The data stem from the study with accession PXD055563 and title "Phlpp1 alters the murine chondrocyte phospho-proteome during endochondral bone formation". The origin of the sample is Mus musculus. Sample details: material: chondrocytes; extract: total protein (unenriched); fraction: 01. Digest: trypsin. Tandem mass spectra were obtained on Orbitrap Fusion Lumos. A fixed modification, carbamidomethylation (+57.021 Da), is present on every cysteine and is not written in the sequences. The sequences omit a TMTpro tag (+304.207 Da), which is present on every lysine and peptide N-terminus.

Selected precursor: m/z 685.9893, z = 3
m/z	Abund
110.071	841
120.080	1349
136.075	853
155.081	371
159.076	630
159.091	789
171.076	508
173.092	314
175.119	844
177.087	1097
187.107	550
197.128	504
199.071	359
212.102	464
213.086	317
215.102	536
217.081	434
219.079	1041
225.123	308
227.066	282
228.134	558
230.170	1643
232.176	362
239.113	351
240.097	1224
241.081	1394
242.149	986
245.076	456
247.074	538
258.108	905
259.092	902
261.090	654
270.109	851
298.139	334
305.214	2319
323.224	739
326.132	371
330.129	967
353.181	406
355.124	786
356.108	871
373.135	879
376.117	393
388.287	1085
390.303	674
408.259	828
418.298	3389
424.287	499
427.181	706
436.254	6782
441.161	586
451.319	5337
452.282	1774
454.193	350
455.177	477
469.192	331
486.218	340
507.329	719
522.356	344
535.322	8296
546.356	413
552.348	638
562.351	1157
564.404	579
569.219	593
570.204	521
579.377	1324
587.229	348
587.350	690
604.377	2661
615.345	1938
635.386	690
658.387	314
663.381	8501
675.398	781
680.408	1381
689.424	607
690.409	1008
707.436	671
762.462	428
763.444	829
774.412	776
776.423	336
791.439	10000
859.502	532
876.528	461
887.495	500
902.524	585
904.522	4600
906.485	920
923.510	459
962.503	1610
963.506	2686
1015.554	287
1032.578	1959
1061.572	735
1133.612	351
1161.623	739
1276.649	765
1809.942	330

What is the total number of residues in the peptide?
Residue count: 15.

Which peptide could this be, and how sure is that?
MVQQLQEDVDMEEAS (0.99)

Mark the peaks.
b4 = 791.44, b3 = 663.38, b2 = 535.32, b1 = 436.25, b5 = 904.52, whole tag = 305.21, b6 = 1032.58, y2 = 177.09, int. DVD = 330.13, int. QED = 373.14, a4 = 763.44, a1 = 408.26, int. QED-H2O = 355.12, b4-NH3 = 774.41, b8 = 1276.65, b7 = 1161.62, a2 = 507.33, a3 = 635.39, y2-H2O = 159.08, b5-NH3 = 887.50, a5 = 876.53, int. DME = 376.12, int. LQED = 486.22, b6-NH3 = 1015.55
Looks chimeric with: LWWDGVASEQQK/3 at m/z 685.71, with y1 = 451.32, y2 = 579.38, b2 = 604.38, y3 = 707.44, y5 = 923.51, b5 = 962.50, b6 = 1061.57